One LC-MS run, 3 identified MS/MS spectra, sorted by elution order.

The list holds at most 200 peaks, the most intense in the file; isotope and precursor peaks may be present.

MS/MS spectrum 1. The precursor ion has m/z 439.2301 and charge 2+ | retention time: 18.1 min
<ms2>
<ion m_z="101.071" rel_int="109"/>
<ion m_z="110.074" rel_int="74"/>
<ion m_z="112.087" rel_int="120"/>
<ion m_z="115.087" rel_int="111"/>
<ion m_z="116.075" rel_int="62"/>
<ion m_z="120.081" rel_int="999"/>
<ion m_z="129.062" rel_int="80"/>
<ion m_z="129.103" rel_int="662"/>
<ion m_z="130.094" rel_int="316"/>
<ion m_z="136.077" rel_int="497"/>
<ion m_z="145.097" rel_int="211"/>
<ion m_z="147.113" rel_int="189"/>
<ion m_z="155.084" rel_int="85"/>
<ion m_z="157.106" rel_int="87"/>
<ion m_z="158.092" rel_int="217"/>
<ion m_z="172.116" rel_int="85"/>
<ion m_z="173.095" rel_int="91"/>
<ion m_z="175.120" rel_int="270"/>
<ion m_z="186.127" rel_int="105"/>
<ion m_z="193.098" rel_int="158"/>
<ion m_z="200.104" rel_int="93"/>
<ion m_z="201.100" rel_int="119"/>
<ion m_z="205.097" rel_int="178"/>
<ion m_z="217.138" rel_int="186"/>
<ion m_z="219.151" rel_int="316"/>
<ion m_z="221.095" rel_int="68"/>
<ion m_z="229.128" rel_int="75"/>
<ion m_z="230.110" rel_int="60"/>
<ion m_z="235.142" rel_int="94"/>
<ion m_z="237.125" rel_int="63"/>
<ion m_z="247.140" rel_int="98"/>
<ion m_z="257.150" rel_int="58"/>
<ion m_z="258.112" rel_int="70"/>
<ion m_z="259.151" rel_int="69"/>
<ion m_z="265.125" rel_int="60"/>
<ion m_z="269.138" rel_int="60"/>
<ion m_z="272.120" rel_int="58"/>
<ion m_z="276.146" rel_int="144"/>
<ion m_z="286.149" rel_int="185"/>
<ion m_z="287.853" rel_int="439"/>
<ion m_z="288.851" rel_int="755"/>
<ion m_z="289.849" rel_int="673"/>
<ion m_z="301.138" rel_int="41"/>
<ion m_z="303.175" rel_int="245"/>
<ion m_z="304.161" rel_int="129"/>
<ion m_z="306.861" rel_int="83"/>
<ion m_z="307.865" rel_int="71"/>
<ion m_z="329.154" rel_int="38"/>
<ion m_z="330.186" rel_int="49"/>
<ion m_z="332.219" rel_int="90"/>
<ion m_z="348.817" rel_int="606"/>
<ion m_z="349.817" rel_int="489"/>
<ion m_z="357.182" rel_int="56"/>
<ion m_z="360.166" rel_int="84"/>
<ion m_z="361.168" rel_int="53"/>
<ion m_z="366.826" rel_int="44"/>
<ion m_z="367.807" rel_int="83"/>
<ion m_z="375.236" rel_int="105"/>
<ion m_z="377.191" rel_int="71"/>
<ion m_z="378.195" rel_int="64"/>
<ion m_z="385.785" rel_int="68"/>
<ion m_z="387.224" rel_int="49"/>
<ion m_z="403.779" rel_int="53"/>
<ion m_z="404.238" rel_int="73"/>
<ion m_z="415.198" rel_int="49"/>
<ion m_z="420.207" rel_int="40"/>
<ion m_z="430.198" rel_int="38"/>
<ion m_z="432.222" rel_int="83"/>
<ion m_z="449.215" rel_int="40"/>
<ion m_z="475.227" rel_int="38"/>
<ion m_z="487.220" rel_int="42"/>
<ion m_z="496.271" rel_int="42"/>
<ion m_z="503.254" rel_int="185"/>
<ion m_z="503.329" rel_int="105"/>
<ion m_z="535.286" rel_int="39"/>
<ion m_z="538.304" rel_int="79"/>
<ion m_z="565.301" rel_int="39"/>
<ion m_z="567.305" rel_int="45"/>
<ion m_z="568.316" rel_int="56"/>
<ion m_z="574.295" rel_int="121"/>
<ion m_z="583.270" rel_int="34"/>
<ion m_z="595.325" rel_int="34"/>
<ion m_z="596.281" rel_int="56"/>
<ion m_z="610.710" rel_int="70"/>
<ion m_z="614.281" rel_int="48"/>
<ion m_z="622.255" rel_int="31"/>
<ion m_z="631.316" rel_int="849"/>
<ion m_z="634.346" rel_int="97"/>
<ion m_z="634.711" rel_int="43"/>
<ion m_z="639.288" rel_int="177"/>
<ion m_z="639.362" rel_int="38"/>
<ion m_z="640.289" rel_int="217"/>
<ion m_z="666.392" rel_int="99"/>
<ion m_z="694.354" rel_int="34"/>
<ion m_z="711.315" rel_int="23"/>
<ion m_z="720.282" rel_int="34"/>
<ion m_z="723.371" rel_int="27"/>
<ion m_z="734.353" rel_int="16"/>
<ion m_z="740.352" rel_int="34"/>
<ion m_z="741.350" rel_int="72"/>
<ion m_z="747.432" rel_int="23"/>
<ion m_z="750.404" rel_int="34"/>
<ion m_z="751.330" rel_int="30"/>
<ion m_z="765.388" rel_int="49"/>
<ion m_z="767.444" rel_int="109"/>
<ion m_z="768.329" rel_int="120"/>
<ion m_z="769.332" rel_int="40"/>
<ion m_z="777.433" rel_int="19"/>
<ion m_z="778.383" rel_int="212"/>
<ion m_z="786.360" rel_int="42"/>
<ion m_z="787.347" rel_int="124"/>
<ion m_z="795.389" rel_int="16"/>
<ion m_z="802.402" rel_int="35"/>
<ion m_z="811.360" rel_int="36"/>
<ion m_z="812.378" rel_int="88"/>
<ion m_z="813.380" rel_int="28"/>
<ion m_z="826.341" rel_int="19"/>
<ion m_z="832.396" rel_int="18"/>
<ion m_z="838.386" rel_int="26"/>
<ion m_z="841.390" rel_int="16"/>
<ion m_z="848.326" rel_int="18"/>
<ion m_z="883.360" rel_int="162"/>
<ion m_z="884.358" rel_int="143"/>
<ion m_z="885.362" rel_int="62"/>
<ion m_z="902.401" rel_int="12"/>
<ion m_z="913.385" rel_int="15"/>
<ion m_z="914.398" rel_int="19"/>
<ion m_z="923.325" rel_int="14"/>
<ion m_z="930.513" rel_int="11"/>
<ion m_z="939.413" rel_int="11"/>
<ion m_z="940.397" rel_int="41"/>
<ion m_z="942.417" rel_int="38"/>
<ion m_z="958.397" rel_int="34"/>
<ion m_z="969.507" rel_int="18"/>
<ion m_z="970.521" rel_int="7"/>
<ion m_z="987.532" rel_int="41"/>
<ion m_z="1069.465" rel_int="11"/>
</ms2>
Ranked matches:
1. VFGAAEGAR (99%)
Elemental formula: C38H60N12O12 | Error: +0.3 ppm | Cleavages seen: 7 of 8
Assignments: 112.087 imm R-NH3; 120.081 imm F; 158.092 y1-NH3; 175.120 y1; 200.104 internal GAA; 219.151 a2; 229.128 y2-NH3; 247.140 b2; 286.149 y3-NH3; 303.175 y3; 304.161 b3; 415.198 y4-NH3; 432.222 y4; 503.254 y5; 574.295 y6; 614.281 y7-NH3; 631.316 y7; 778.383 y8

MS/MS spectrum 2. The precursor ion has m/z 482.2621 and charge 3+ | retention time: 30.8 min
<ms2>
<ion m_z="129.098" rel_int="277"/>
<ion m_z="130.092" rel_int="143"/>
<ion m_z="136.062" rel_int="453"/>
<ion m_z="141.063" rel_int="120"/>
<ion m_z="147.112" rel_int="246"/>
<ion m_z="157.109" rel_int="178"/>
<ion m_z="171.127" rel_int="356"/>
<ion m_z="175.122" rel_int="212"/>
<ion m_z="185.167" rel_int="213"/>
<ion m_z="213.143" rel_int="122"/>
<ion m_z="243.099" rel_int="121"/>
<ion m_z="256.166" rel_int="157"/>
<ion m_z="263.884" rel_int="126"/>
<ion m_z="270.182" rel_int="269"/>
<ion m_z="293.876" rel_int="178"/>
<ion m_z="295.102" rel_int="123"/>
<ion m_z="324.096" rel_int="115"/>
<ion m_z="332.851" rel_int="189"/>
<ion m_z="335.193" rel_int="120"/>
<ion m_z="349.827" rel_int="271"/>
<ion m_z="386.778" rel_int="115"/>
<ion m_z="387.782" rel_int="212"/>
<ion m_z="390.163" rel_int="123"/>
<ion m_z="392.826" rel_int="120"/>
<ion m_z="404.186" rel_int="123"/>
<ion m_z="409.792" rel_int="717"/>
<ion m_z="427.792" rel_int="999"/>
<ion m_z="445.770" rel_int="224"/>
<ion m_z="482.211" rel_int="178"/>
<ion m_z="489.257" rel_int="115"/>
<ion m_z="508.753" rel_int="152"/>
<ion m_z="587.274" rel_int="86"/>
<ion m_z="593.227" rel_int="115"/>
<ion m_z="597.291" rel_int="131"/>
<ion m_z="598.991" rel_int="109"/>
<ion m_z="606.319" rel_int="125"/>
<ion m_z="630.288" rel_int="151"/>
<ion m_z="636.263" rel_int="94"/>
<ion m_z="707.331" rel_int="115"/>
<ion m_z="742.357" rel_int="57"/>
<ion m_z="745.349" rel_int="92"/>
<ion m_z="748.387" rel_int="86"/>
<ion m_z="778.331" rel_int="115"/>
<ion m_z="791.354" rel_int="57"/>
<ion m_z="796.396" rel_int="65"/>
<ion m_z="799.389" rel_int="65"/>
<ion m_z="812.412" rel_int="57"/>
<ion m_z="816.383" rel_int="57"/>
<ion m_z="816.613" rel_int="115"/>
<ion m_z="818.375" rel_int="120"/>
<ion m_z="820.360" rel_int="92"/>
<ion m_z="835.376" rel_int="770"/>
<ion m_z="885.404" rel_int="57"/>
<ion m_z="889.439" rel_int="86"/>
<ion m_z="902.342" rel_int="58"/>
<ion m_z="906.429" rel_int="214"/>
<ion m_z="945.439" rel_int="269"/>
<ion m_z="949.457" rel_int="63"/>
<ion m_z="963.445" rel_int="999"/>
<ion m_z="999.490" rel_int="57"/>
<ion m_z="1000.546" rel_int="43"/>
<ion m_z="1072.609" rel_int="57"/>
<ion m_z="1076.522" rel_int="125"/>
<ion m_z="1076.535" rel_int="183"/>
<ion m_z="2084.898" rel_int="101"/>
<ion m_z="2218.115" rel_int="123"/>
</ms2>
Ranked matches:
1. LGVVIGAGGDRDSTK (99%)
Elemental formula: C60H105N19O22 | Error: -2.5 ppm | Cleavages seen: 8 of 14
Assignments: 147.112 y1; 256.166 internal GVV; 270.182 b3; 335.193 y3; 606.319 y5; 818.375 y8-NH3; 835.376 y8; 906.429 y9; 945.439 y10-H2O; 963.445 y10; 1076.535 y11

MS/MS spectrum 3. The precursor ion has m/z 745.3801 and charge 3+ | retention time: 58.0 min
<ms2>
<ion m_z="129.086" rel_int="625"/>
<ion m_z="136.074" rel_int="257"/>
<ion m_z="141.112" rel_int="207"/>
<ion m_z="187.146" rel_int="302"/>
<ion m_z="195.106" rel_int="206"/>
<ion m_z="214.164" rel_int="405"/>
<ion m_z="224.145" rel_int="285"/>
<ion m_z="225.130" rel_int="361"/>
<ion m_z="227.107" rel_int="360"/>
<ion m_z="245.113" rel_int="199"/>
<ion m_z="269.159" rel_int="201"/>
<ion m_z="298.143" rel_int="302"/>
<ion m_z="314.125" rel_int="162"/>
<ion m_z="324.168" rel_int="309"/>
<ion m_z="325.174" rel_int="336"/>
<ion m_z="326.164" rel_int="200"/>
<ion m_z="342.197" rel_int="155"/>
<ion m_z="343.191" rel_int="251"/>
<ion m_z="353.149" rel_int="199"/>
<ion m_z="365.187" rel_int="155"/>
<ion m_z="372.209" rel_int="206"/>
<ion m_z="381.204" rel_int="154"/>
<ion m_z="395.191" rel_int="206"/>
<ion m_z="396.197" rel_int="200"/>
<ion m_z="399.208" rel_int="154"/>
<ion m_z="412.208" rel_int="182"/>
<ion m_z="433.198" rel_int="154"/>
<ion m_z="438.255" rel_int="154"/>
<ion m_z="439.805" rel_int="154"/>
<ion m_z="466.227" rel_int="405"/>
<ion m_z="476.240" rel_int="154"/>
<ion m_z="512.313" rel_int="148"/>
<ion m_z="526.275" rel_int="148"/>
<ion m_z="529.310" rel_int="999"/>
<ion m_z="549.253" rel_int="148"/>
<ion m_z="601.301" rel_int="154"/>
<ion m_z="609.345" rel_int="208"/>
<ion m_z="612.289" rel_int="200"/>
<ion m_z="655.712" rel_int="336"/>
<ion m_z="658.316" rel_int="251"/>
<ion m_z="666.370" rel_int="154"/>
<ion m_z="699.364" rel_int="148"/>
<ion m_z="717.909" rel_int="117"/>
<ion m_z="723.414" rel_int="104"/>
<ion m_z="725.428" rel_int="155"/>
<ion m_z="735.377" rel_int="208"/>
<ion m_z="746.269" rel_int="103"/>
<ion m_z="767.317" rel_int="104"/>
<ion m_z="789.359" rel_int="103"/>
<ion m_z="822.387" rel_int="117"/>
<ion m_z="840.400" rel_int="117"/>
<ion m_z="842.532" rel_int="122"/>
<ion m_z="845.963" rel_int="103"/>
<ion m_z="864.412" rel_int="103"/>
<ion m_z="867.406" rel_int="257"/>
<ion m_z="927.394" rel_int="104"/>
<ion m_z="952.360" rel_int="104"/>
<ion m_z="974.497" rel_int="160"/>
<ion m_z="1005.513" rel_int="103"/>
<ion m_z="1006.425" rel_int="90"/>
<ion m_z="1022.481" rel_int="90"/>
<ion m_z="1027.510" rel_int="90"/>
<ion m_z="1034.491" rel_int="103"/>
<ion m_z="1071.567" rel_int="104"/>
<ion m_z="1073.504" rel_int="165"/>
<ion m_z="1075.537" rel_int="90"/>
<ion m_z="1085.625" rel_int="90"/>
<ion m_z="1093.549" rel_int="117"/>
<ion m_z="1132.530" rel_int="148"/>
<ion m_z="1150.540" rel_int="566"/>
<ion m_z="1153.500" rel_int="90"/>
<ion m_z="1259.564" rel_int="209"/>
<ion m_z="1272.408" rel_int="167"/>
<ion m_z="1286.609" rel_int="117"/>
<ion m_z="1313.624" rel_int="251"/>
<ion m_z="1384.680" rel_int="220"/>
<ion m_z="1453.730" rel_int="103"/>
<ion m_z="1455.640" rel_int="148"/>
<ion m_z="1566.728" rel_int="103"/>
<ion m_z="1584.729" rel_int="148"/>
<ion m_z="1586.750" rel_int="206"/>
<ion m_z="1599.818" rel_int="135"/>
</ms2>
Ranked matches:
1. QLTIPPEAAYGPEGSGHPLSGR (90%)
Elemental formula: C98H152N28O32 | Error: +2.6 ppm | Cleavages seen: 8 of 21
Assignments: 136.074 imm Y; 325.174 y6-NH3^2; 343.191 b3; 395.191 internal PPEA; 466.227 internal PPEAA; 529.310 y5; 666.370 y6; 1075.537 y11-H2O; 1093.549 y11; 1132.530 y12-H2O; 1150.540 y12; 1313.624 y13; 1384.680 y14; 1566.728 y16-H2O; 1584.729 y16

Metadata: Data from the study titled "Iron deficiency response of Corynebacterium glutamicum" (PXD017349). The origin of the sample is Corynebacterium glutamicum ATCC 13032. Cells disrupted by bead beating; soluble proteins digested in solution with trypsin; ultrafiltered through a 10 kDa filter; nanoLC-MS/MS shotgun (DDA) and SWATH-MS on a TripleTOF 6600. Recorded for this sample: strain: ATCC 13032; genotype: wild type; material: cells; medium: glucose minimal medium; time: late exponential phase; treatment: regular iron; dose: 36 µM iron. The protease here was trypsin. Acquired on TripleTOF 6600.